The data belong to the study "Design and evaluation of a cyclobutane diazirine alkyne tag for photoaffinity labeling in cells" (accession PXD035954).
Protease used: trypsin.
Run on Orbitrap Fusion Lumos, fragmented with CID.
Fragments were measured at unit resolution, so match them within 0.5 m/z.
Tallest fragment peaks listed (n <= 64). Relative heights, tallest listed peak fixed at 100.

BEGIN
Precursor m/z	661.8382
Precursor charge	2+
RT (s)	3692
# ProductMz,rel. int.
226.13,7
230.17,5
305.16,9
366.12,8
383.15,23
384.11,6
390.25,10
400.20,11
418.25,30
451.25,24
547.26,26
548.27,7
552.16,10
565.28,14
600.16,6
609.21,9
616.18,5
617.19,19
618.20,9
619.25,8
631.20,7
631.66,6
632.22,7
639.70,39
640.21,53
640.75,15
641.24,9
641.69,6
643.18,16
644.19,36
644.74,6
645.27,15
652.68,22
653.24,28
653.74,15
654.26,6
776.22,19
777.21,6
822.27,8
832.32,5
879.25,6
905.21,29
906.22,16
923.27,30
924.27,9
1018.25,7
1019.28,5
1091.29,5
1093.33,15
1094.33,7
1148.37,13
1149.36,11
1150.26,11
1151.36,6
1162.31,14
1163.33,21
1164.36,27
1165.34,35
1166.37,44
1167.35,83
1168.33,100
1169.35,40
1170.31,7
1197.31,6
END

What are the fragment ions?
y3 at 400.20, y6 at 776.22, y7 at 905.21, b1 at 418.25, b2 at 547.26, b4 at 822.27, b5 at 923.27, b7 at 1148.37, y3-NH3 at 383.15, y5-H2O at 643.18, a1 at 390.25, b3-H2O or y5-NH3 at 644.19, precursor-H2O++ at 652.68, y3-NH3 13C at 384.11, b2 13C at 548.27, y6 13C at 777.21, y7 13C at 906.22, b5 13C at 924.27, b7 13C at 1149.36

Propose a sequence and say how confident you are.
{"(tmtpro)-LEDC(cam)TPQR": "highly likely"}